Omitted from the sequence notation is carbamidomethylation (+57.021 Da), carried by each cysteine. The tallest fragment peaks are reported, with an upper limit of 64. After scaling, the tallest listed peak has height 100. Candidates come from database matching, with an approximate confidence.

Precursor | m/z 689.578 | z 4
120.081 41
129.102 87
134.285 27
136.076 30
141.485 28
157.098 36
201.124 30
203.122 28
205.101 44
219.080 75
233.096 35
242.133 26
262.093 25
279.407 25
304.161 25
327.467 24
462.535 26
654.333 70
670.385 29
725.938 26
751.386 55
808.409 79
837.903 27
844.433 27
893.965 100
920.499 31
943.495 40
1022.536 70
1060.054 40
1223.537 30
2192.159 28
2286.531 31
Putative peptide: DMNNYTMVSDALQHITIGPPAHSRS - probable, 90%
Mods: none; Elemental formula: C116H183N35O39S2; Explained intensity: 46%; From protein: Rho GTPase-activating protein 190 isoform X1 (LOC113498072, A0A7E5VZJ4); Taxon: Trichoplusia ni; Observed mass: 2754.283 Da; Order not fixed by the main ion series: D1-M7, S9-I15, T16-I17, P20-S25
Fragment annotation: 893.965 is y17++, 808.409 is y8, 219.080 is a2, 1022.536 is y10, 654.333 is y6, 751.386 is y7, 205.101 is internal TM-CO, 943.495 is y18++, 233.096 is internal TM, 136.076 is immonium Y

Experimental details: The sample analysed here came from Trichoplusia ni. Conditions of this sample: strain: High Five cells; material: purified recombinant human UBR4/KCMF1/CALM1 complex with copurified insect proteins; extract: HisTrap affinity and size-exclusion purification. The protease here was Asp-N. Spectra were recorded on Orbitrap Exploris 480 using HCD fragmentation.